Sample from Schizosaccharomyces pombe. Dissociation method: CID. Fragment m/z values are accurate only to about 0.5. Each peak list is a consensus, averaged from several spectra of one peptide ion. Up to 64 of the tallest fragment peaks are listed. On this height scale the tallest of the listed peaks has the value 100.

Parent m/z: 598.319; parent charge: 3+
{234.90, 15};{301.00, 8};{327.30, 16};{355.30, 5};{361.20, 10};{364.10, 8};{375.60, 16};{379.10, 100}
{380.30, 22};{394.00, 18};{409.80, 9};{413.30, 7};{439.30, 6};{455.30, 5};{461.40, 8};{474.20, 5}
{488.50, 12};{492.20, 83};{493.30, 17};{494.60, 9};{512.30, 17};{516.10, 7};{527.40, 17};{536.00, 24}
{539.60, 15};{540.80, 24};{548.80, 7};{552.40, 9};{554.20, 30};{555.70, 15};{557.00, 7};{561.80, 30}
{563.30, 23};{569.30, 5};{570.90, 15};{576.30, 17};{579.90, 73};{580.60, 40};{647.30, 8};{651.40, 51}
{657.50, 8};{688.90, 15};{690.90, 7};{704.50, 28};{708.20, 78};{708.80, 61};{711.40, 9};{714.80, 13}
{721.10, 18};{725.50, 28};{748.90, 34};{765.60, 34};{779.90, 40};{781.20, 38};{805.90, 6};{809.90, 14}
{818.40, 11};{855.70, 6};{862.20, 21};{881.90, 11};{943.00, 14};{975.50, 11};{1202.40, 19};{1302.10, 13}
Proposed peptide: AYWAEQIINLVLGM[+15.9949]R
Probability: 0.99
Calculated monoisotopic mass: 1791.9342 Da; Cleavages seen: 7 of 14; Protein: Histone acetyltransferase mst1 (mst1, O94446); Position in protein: 368-382; Taxon: Schizosaccharomyces pombe; Stretches of unproven order: A1-Y2, W3-I7, V11-L12, G13-M14
Assigned peaks: 379.10 [y3+], 704.50 [y6+], 818.40 [y7+], 409.80 [y7++], 779.90 [y13++], 234.90 [b2+], 862.20 [b7+], 975.50 [b8+], 488.50 [b8++], 1202.40 [b10+], 708.20 [b12++], 809.90 [b14++], 492.20 [y4+ or b4+], 651.40 [y11++ or b11++], 380.30 [y3+ isotope]